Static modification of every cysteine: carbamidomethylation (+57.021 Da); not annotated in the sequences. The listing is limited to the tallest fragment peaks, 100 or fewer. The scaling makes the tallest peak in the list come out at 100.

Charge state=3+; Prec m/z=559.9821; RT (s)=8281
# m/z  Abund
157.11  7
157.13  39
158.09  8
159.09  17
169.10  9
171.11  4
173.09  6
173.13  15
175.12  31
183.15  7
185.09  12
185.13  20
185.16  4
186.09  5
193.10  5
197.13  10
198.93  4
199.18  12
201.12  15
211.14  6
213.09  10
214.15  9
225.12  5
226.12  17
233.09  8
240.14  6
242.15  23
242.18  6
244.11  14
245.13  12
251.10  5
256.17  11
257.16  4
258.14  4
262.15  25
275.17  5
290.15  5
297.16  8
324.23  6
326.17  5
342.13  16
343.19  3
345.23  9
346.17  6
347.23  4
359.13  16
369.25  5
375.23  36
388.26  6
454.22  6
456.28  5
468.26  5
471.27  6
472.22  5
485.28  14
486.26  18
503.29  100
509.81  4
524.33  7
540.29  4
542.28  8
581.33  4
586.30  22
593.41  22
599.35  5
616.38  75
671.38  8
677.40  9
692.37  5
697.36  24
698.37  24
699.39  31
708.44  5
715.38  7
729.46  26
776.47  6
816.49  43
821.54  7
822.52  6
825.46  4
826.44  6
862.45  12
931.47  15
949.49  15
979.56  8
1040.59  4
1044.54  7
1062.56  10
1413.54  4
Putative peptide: KVGWDLYSLLQISR
Est. probability: 99%
Other contenders: none
Mods: none | Elemental formula: C78H124N20O21 | Matched intensity: 58% | From protein: Nitroreductase (Rmet_1203, Q1LP37) | Protein positions: 103-116 | Protein's organism: Cupriavidus metallidurans | Neutral mass: 1676.924 Da
Fragment ions:
ion	m/z
y4	503.29
y5	616.38
y7	816.49
y3	375.23
b6	699.39
y1	175.12
y6	729.46
y2	262.15
int LQ	242.15
b5	586.30
y4-NH3	486.26
W immonium	159.09
int GWD	359.13
b8-H2O	931.47
int SL	201.12
int SL-CO	173.13
int GW	244.11
y4-H2O	485.28
y2-NH3	245.13
b7	862.45
b9	1062.56
int LQ-CO	214.15
y1-NH3	158.09
a6	671.38
int YS-H2O	233.09
y8	979.56
y1-H2O	157.11
b9-H2O	1044.54
b2-NH3	211.14
b4	471.27
y5-NH3	599.35
int YS	251.10
int GWDL	472.22

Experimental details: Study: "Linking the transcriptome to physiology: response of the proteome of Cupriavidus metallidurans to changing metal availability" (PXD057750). The sample originates from Cupriavidus metallidurans CH34. Recorded for this sample: medium: Tris-buffered mineral salt medium with sodium gluconate. The proteins were cleaved with trypsin. How were the spectra acquired? On Orbitrap Exploris 480, using HCD.